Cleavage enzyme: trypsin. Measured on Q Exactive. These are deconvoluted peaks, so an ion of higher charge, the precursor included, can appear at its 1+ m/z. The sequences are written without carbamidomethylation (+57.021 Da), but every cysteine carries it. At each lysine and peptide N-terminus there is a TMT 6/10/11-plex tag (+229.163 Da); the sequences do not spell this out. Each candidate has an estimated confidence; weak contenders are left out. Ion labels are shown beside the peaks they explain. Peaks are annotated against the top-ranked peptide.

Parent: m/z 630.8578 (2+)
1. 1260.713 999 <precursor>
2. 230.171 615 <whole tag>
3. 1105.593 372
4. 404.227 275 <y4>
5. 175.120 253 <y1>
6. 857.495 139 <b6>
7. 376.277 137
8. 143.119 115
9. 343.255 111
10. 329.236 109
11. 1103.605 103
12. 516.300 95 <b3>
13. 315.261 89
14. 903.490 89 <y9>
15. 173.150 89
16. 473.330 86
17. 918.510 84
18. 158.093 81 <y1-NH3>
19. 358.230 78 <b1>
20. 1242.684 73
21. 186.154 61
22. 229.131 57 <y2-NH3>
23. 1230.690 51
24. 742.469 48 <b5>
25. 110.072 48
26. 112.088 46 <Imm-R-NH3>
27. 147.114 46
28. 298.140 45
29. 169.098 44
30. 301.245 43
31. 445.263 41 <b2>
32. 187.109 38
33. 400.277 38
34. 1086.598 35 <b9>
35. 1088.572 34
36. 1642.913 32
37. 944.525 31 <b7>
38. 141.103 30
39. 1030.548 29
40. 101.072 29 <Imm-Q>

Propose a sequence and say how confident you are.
{"QSAILDSAAR": "99%"}

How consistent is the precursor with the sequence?
The calculated m/z is 630.8591, so the error is -2.1 ppm.

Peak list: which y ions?
y1, y4 and y9.